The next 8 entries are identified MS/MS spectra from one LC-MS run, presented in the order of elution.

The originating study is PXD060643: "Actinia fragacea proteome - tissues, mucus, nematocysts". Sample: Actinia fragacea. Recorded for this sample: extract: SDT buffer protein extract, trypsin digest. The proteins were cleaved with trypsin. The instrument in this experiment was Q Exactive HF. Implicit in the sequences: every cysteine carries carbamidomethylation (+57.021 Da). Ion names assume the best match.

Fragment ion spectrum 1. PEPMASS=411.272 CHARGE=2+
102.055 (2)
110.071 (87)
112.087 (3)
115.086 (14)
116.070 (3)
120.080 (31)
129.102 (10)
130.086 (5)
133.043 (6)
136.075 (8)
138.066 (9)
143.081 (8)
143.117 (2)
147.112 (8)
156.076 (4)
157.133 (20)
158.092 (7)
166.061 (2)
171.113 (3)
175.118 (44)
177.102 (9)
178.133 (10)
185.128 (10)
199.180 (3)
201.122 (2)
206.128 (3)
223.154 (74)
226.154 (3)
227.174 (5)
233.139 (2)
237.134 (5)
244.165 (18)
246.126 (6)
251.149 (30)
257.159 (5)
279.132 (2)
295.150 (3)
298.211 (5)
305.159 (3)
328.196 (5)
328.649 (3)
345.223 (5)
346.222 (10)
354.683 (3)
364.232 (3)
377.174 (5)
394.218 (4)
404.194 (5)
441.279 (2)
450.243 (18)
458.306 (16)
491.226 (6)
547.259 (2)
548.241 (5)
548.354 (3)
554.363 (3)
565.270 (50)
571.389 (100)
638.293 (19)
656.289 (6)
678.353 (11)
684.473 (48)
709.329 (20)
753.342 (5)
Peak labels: [(175.118, "y1"), (345.223, "y3"), (458.306, "y4"), (571.389, "y5"), (684.473, "y6"), (251.149, "b2"), (364.232, "b3"), (548.354, "b5"), (158.092, "y1-NH3"), (257.159, "y2-NH3"), (328.196, "y3-NH3"), (441.279, "y4-NH3"), (554.363, "y5-NH3"), (233.139, "b2-H2O"), (346.222, "b3-H2O"), (223.154, "a2"), (143.117, "AV-CO internal"), (157.133, "LA-CO internal"), (171.113, "AV internal"), (185.128, "LA internal"), (199.180, "IL-CO internal"), (227.174, "IL internal"), (298.211, "LLA internal"), (110.071, "Imm-H"), (112.087, "Imm-R-NH3")]
Possible peptides: {"HILLAVR": 0.99}
Mods: none
Protein: Histone H2A (LOC116292838, A0A6P8HTM9)
Precursor neutral mass: 820.529 Da
Order not fixed by the main ion series: none

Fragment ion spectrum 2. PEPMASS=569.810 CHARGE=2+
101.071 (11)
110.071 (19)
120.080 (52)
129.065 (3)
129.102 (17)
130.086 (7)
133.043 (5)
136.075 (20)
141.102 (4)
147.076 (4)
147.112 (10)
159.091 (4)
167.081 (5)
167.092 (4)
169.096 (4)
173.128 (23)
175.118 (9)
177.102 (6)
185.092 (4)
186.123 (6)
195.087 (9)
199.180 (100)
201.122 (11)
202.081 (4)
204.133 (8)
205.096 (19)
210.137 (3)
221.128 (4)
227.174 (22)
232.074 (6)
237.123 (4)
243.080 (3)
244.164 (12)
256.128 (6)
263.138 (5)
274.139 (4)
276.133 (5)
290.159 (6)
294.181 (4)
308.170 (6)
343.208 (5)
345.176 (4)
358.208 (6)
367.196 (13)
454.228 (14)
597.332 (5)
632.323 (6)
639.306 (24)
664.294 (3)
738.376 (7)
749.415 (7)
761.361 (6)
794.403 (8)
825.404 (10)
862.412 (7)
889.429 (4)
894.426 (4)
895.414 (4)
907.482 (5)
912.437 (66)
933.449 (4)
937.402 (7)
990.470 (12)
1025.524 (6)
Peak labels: [(147.112, "y1"), (204.133, "y2"), (367.196, "y3"), (454.228, "y4"), (639.306, "y6"), (738.376, "y7"), (825.404, "y8"), (912.437, "y9"), (1025.524, "y10"), (227.174, "b2"), (129.102, "y1-H2O"), (130.086, "y1-NH3"), (186.123, "y2-H2O"), (894.426, "y9-H2O"), (895.414, "y9-NH3"), (199.180, "a2"), (173.128, "IS-CO internal"), (201.122, "IS internal"), (202.081, "NS internal"), (256.128, "SSV-H2O internal"), (274.139, "SSV internal"), (345.176, "SSVA internal"), (136.075, "Imm-Y")]
Possible peptides: {"LISSVANSYGK": 0.99}
Mods: none
Protein: Oligomycin sensitivity conferral protein (LOC116305289, A0A6P8IVB4)
Precursor neutral mass: 1137.605 Da
Order not fixed by the main ion series: A6-N7

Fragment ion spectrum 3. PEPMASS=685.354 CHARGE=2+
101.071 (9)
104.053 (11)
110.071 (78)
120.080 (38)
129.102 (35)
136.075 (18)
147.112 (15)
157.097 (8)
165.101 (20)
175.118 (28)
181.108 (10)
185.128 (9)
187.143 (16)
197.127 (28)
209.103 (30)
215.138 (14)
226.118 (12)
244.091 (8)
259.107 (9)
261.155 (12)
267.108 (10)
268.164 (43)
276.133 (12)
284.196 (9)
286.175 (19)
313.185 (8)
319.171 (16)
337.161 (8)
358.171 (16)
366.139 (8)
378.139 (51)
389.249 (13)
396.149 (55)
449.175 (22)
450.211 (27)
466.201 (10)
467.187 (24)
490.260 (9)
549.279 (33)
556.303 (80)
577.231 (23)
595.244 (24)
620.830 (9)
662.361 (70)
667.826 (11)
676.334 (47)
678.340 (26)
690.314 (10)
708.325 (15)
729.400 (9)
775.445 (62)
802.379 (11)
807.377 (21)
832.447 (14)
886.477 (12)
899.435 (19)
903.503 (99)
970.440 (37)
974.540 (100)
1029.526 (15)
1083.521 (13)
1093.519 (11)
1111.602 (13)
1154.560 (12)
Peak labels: [(175.118, "y1"), (319.171, "y3"), (450.211, "y4"), (549.279, "y5"), (662.361, "y6"), (775.445, "y7"), (903.503, "y8"), (974.540, "y9"), (1111.602, "y10"), (556.303, "y10^2"), (620.830, "y11^2"), (396.149, "b3"), (467.187, "b4"), (595.244, "b5"), (708.325, "b6"), (886.477, "y8-NH3"), (378.139, "b3-H2O"), (449.175, "b4-H2O"), (577.231, "b5-H2O"), (690.314, "b6-H2O"), (676.334, "precursor-H2O^2"), (181.108, "HA-CO internal"), (209.103, "HA internal"), (267.108, "EH internal"), (313.185, "AQI internal"), (337.161, "HAQ internal"), (466.201, "EHAQ internal"), (101.071, "Imm-Q"), (104.053, "Imm-M"), (110.071, "Imm-H")]
Possible peptides: {"EEHAQIIVMGSR": 0.90}
Mods: none
Protein: Uncharacterized protein LOC116306811 (LOC116306811, A0A6P8J433)
Precursor neutral mass: 1368.693 Da
Order not fixed by the main ion series: G10-S11

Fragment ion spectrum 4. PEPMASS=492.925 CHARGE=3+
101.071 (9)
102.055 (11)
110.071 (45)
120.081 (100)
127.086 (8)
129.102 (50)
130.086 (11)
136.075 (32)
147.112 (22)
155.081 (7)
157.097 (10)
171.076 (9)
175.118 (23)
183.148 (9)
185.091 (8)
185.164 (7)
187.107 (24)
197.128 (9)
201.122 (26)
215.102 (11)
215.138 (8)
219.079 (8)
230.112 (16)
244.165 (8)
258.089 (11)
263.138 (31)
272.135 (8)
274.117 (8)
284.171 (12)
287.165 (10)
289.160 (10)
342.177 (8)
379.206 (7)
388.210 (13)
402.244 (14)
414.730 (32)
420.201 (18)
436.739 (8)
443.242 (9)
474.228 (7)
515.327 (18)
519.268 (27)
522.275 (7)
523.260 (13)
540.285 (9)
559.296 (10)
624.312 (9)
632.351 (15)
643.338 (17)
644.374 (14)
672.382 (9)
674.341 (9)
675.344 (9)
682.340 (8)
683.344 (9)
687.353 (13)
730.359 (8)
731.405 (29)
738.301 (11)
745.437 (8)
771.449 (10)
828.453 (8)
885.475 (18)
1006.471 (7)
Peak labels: [(147.112, "y1"), (284.171, "y2"), (540.285, "y4"), (687.353, "y5"), (1006.471, "y8"), (624.312, "y10^2"), (643.338, "b6"), (129.102, "y1-H2O"), (130.086, "y1-NH3"), (522.275, "y4-H2O"), (523.260, "y4-NH3"), (101.071, "Imm-Q"), (110.071, "Imm-H"), (120.081, "Imm-F")]
Possible peptides: {"KTQLGDFFQQHK": 0.99}
Mods: none
Protein: Serrate RNA effector molecule homolog isoform X1 (LOC116292141, A0A6P8HFQ9)
Precursor neutral mass: 1475.753 Da
Order not fixed by the main ion series: K1-T2, Q3-L4, G5-D6

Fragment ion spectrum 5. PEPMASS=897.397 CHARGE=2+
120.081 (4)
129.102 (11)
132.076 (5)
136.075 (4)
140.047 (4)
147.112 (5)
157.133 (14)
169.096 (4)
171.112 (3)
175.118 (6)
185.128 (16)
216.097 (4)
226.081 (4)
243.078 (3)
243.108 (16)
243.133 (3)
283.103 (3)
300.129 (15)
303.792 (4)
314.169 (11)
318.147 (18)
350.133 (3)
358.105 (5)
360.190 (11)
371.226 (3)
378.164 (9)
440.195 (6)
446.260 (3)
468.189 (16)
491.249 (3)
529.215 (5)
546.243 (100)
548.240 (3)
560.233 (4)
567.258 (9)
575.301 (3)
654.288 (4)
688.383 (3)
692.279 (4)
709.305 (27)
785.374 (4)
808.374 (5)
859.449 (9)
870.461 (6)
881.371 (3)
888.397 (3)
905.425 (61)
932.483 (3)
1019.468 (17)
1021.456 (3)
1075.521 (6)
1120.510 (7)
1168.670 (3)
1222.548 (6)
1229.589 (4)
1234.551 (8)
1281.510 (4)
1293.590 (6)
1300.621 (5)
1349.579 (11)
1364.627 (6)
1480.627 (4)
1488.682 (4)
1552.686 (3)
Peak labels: [(175.118, "y1"), (546.243, "y4"), (709.305, "y5"), (808.374, "y6"), (905.425, "y7"), (1019.468, "y8"), (1120.510, "y9"), (1234.551, "y10"), (1349.579, "y11"), (1480.627, "y12"), (185.128, "b2"), (314.169, "b3"), (560.233, "b5"), (529.215, "y4-NH3"), (692.279, "y5-NH3"), (157.133, "a2"), (888.397, "precursor-H2O^2"), (216.097, "NT internal"), (243.133, "IE internal"), (360.190, "PVY internal"), (136.075, "Imm-Y")]
Possible peptides: {"AIEMDNTNPVYPCNR": 0.99}
Mods: only the fixed ones
Protein: Small glutamine-rich tetratricopeptide repeat-containing protein alpha-like (LOC116307820, A0A6P8J2Y9)
Precursor neutral mass: 1792.779 Da
Order not fixed by the main ion series: A1-I2, P12-N14

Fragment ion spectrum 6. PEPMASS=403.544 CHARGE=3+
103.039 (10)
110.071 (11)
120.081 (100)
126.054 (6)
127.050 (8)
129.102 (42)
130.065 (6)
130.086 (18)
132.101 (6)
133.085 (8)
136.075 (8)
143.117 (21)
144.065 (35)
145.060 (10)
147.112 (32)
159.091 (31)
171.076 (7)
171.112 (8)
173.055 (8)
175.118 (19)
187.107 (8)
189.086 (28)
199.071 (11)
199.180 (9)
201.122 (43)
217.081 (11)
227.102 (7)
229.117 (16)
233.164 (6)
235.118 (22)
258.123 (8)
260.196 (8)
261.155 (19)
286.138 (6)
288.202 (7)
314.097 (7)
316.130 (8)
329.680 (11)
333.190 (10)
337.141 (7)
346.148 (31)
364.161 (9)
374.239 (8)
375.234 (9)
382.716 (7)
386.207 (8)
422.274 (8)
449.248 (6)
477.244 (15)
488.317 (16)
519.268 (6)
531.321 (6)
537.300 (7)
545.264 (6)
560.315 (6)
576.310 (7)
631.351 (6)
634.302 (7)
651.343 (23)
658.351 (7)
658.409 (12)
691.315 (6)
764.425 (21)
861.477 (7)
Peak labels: [(147.112, "y1"), (422.274, "y3"), (537.300, "y4"), (651.343, "y5"), (764.425, "y6"), (382.716, "y6^2"), (217.081, "b2"), (129.102, "y1-H2O"), (130.086, "y1-NH3"), (199.071, "b2-H2O"), (314.097, "b3-H2O"), (189.086, "a2"), (120.081, "Imm-F")]
Possible peptides: {"DTDLLNDFKK": 0.99}
Mods: none
Protein: Uncharacterized protein LOC116294858 (LOC116294858, A0A6P8HT48)
Precursor neutral mass: 1207.610 Da
Order not fixed by the main ion series: D1-T2, D3-L4, F8-K9

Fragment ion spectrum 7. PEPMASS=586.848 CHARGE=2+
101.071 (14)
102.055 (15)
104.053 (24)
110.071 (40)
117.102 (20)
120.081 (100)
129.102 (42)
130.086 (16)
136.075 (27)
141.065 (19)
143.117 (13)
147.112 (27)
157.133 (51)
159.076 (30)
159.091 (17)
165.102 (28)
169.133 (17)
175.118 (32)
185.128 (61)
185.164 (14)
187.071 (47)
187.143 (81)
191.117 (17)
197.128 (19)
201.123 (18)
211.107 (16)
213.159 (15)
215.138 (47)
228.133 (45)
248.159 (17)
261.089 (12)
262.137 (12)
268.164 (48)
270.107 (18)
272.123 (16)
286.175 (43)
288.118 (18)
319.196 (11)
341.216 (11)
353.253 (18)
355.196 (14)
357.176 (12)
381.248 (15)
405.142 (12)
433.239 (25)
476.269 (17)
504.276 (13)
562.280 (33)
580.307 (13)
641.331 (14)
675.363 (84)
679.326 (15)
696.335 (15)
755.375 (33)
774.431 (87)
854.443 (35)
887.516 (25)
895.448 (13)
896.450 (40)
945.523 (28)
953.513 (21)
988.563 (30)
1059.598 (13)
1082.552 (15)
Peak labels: [(147.112, "y1"), (248.159, "y2"), (319.196, "y3"), (433.239, "y4"), (562.280, "y5"), (675.363, "y6"), (774.431, "y7"), (887.516, "y8"), (988.563, "y9"), (1059.598, "y10"), (185.128, "b2"), (286.175, "b3"), (129.102, "y1-H2O"), (130.086, "y1-NH3"), (268.164, "b3-H2O"), (381.248, "b4-H2O"), (157.133, "a2"), (357.176, "LEN internal"), (102.055, "Imm-E")]
Possible peptides: {"LATLVLENATK": 0.99}
Mods: none
Protein: Fimbrin-like (LOC116302936, A0A6P8IPB3)
Precursor neutral mass: 1171.681 Da
Order not fixed by the main ion series: none
Probable second peptide in the scan: GETLGSMEVVNHELSR [z=3] - y1 175.118, b2 187.071, b3 288.118, y4 504.276, y5 641.331, y6 755.375, y7 854.443, y8 953.513, y9 1082.552

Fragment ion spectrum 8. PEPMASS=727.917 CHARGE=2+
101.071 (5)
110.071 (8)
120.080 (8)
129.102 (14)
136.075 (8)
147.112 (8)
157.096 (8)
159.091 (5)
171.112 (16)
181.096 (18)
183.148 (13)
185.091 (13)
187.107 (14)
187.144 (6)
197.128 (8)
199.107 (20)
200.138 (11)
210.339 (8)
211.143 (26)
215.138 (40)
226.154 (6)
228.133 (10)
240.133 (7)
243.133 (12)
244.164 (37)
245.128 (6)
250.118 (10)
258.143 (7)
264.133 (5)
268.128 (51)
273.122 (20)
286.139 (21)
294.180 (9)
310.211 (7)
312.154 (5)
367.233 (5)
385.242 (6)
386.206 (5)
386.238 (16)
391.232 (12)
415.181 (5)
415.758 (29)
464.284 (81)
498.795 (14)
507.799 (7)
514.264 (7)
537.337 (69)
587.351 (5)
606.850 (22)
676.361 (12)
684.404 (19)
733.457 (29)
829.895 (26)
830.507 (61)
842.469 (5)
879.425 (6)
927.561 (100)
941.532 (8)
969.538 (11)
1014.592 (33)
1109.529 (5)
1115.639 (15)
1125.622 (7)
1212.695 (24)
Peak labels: [(147.112, "y1"), (244.164, "y2"), (537.337, "y5"), (733.457, "y7"), (367.233, "y7^2"), (830.507, "y8"), (415.758, "y8^2"), (927.561, "y9"), (464.284, "y9^2"), (1014.592, "y10"), (507.799, "y10^2"), (1115.639, "y11"), (1212.695, "y12"), (606.850, "y12^2"), (243.133, "b2"), (129.102, "y1-H2O"), (226.154, "y2-H2O"), (498.795, "y10-H2O^2"), (215.138, "a2"), (157.096, "SP-CO internal"), (171.112, "PT-CO internal"), (181.096, "PT-H2O internal"), (183.148, "IP-CO internal"), (185.091, "SP internal"), (197.128, "PV internal"), (199.107, "PT internal"), (211.143, "IP internal"), (268.128, "PTS-H2O internal"), (286.139, "PTS internal"), (294.180, "PPV internal"), (391.232, "PPPV internal"), (587.351, "PPVPPV internal")]
Possible peptides: {"EIPTSPPPVPPVPK": 0.99}
Mods: none
Protein: Dihydrolipoyllysine-residue succinyltransferase component of 2-oxoglutarate dehydrogenase complex, mitochondrial (LOC116303830, A0A6P8ISU4)
Precursor neutral mass: 1453.819 Da
Order not fixed by the main ion series: E1-I2, P8-V9, P10-V12